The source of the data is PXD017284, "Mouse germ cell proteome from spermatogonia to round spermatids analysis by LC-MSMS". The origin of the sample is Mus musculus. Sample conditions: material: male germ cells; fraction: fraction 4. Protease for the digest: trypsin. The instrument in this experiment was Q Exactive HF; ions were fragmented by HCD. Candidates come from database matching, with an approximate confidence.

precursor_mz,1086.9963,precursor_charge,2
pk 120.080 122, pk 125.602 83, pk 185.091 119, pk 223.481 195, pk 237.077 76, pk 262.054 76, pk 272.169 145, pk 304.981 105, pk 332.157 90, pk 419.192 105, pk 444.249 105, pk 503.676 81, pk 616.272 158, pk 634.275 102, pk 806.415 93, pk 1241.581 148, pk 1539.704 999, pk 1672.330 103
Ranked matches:
  PSFSNTPNSGYSQSQFTAPR, 90%
Formula: C94H137N27O33
Calculated mass: 2171.9872 Da
Backbone bonds with an ion: 8 of 19
Neutral mass: 2171.978 Da
Order taken from the database: P1-S2, N5-T6, P7-S9, G10-Q13, S14-F16, T17-A18, P19-R20
Explained peaks:
ion	m/z
y14	1539.704
b6-H2O	616.272
y11	1241.581
y2	272.169
immonium F	120.080
b2	185.091
b4	419.192
y4	444.249
b6	634.275
y7	806.415
b3	332.157